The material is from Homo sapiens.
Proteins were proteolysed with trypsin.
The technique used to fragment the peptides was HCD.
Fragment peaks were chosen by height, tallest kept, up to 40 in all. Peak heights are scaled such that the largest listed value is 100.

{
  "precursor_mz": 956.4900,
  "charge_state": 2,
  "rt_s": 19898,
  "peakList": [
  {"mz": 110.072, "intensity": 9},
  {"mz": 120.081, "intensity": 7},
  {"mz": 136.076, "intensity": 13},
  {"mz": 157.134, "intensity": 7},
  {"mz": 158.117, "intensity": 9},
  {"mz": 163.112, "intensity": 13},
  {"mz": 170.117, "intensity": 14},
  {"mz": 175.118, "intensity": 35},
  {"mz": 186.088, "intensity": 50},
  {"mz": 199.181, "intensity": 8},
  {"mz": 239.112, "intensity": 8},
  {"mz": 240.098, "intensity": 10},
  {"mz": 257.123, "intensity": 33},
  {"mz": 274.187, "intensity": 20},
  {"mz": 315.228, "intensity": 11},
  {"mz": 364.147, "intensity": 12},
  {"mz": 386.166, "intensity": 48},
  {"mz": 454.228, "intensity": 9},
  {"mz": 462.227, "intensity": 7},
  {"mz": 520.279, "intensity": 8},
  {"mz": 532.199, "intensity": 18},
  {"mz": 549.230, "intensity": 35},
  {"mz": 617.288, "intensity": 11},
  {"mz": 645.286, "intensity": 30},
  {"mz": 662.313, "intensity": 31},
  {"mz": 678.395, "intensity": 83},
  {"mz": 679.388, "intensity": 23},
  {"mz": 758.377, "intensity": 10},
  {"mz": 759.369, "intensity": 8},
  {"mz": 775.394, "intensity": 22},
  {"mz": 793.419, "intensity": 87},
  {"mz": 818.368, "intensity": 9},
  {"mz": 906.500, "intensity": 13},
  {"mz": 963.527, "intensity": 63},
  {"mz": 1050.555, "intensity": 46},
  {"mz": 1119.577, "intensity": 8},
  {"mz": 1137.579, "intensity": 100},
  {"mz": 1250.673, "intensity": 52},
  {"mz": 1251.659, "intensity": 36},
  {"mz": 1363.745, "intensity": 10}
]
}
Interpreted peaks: 175.118 -> y1, 274.187 -> y2, 678.395 -> y6, 793.419 -> y7, 906.500 -> y8, 963.527 -> y9, 1050.555 -> y10, 1137.579 -> y11, 1250.673 -> y12, 1363.745 -> y13, 186.088 -> b2, 257.123 -> b3, 386.166 -> b4, 549.230 -> b5, 662.313 -> b6, 775.394 -> b7, 1119.577 -> b11, 239.112 -> b3-H2O, 240.098 -> b3-NH3, 532.199 -> b5-NH3, 645.286 -> b6-NH3, 758.377 -> b7-NH3, 364.147 -> int AEY, 120.081 -> Imm-F, 136.076 -> Imm-Y
Proposed peptide: NAAEYLLSSGIN[+0.9840]GSFLVR
Match probability: 0.99
Theoretical neutral mass: 1910.9738 Da
Precursor mass error: -4.4 ppm
Bonds covered: 13 of 17
From protein: Tyrosine-protein kinase ABL1 (ABL1, P00519)
Protein positions: 135-152
Species: Homo sapiens